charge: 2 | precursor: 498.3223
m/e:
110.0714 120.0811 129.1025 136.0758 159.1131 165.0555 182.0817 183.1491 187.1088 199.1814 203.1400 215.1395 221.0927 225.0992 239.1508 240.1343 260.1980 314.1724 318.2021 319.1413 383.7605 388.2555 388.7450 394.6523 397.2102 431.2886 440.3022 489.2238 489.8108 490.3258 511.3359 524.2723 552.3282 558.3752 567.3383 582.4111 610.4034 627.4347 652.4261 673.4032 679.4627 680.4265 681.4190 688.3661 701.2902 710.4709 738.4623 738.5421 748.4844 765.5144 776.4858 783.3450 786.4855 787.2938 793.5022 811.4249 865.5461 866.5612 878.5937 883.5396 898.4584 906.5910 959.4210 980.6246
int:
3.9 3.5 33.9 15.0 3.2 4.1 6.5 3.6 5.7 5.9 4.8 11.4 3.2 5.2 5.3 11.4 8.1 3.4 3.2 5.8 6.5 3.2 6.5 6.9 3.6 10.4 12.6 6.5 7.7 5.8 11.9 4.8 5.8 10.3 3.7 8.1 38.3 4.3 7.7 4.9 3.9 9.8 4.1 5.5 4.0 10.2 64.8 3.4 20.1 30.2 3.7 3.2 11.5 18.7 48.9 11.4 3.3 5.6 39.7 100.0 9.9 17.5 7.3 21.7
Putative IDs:
- NPRKALLIA (prob. 0.90)
Precursor error: +1.3 ppm
Intensity explained: 24%
Taxon: Homo sapiens
Ion assignments: 793.5022 = b7, 878.5937 = a8, 765.5144 = a7, 906.5910 = b8, 680.4265 = b6, 652.4261 = a6, 489.8108 = p-17(2+), 388.7450 = b7-17(2+), 203.1400 = y2, 567.3383 = b5, 776.4858 = b7-17, 388.2555 = b7-18(2+)
Looks chimeric with: IPLDKRLAA/2 at m/z 498.81, with 558.3752 = y5, 673.4032 = y6, 786.4855 = y7, 883.5396 = y8

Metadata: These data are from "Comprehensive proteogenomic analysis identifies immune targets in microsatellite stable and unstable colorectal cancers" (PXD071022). Sample: Homo sapiens. Sample details: material: primary tumor tissue (colon); clinical group: colorectal adenocarcinoma; extract: HLA class I peptides (W6/32 immunoprecipitation). No enzymatic digestion preceded the measurement of these peptides. Analysis was carried out on Orbitrap Ascend.